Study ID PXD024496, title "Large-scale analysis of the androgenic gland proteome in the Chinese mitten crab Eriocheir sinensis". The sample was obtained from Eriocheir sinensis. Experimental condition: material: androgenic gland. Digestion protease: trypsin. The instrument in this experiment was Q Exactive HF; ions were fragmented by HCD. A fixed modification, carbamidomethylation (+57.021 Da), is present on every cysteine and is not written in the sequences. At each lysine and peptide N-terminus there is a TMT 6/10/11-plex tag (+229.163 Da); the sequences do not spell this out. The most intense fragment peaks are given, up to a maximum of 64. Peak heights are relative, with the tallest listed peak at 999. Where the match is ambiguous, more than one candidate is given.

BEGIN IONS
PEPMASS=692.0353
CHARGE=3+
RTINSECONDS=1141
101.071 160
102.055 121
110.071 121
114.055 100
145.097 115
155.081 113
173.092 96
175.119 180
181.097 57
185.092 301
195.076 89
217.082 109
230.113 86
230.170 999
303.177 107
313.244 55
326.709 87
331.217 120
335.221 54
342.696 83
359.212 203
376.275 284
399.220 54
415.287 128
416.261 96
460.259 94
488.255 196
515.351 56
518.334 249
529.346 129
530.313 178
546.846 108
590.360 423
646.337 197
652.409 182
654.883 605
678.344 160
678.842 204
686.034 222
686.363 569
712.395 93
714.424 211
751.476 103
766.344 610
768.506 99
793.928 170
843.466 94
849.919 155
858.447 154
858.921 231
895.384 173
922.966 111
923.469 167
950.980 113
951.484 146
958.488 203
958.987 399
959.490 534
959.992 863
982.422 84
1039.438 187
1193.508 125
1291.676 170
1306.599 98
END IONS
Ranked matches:
  EEYDESGPGIVHRK, probability 0.99
Modifications: only the fixed ones
Theoretical neutral mass: 2073.0897 Da
Precursor mass error: -2.7 ppm
Intensity explained: 54%
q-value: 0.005
Protein: Skeletal muscle actin 1 (ActSK1, A0A0B5J9E4)
Residues: 361-374
Observed mass: 2073.084 Da
Residues the ladder does not order: P8-G9, H12-R13
Fragment annotation:
* 102.055 = immonium E
* 110.071 = immonium H
* 155.081 = internal GP
* 217.082 = internal ES
* 230.170 = tag ion
* 326.709 = y(3)-NH3++
* 331.217 = a(1)
* 335.221 = y(3)++
* 359.212 = b(1)
* 376.275 = y(1)
* 460.259 = a(2)
* 488.255 = b(2)
* 515.351 = y(2)-NH3
* 518.334 = y(7)++
* 546.846 = y(8)++
* 590.360 = y(9)++
* 652.409 = y(3)-NH3
* 654.883 = y(10)++
* 686.034 = p-H2O+++
* 686.363 = p-NH3+++
* 712.395 = y(11)++
* 751.476 = y(4)-NH3
* 766.344 = b(4)
* 768.506 = y(4)
* 793.928 = y(12)++
* 849.919 = b(13)++
* 858.447 = y(13)++
* 895.384 = b(5)
* 982.422 = b(6)
* 1039.438 = b(7)
* 1193.508 = b(9)
* 1306.599 = b(10)